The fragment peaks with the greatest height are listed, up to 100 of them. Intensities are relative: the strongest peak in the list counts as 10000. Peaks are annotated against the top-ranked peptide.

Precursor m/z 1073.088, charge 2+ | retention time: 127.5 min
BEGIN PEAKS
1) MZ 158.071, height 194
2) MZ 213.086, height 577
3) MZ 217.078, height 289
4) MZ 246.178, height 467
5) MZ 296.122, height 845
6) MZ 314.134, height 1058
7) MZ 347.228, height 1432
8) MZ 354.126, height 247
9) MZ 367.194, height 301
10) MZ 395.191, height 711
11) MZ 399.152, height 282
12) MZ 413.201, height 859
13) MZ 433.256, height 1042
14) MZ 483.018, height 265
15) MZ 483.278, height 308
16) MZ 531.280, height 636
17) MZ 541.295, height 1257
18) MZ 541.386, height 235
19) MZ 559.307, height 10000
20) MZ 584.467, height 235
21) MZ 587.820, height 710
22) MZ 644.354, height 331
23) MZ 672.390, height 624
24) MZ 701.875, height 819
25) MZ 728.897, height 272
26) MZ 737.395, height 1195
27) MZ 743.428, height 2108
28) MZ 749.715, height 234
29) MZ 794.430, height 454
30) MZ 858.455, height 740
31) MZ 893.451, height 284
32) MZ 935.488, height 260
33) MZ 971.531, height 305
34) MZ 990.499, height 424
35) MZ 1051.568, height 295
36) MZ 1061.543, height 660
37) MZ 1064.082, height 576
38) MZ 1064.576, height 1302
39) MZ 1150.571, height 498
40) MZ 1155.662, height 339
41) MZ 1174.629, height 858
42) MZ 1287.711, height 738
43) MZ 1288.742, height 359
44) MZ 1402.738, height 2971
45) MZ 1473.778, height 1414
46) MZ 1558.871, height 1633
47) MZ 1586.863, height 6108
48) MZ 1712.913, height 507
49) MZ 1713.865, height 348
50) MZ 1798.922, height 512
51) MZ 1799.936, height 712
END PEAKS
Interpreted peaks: 246.178 = y2, 347.228 = y3, 559.307 = y5, 672.390 = y6, 743.428 = y7, 858.455 = y8, 971.531 = y9, 1155.662 = y11, 1712.913 = y16, 433.256 = b3, 990.499 = b8, 1061.543 = b9, 531.280 = b9^2+, 1174.629 = b10, 587.820 = b10^2+, 1287.711 = b11, 644.354 = b11^2+, 1402.738 = b12, 701.875 = b12^2+, 1473.778 = b13, 737.395 = b13^2+, 1586.863 = b14, 1798.922 = b16, 541.295 = y5-H2O, 1558.871 = a14, 1064.082 = prec-H2O^2+, 1064.576 = prec-NH3^2+, 213.086 = PD internal, 296.122 = PDT-H2O internal, 314.134 = PDT internal, 413.201 = PDTV internal, 1799.936 = b16 M+1
Candidate peptides: {"LYRPFNAQALIDAIPDTVK": 0.99}
Mods: none | Molecular formula: C99H157N25O28 | Calculated mass: 2144.1630 Da | Bonds covered: 10 of 18 | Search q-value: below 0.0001 | Protein match: Pyruvate:ferredoxin (Flavodoxin) oxidoreductase (nifJ, A0ABV1D9L2) | Taxon: Enterocloster hominis | Observed mass: 2144.161 Da | Order not fixed by the main ion series: L1-R3, P4-Q8, P15-D16, V18-K19

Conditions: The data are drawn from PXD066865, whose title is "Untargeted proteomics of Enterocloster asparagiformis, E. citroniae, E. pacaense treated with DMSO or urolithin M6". Anaerobic cultures treated 4 h with 50 µM urolithin M6 or DMSO; cells pelleted, PBS-washed, sonicated in Tris/NaCl lysis buffer with protease inhibitors; soluble proteins analysed by untargeted LC-MS/MS on an Orbitrap Fusion. Conditions of this sample: material: cell lysate; treatment: vehicle (DMSO); time: 4 h. Enzymatic digestion was performed using trypsin. Data acquired on Orbitrap Fusion.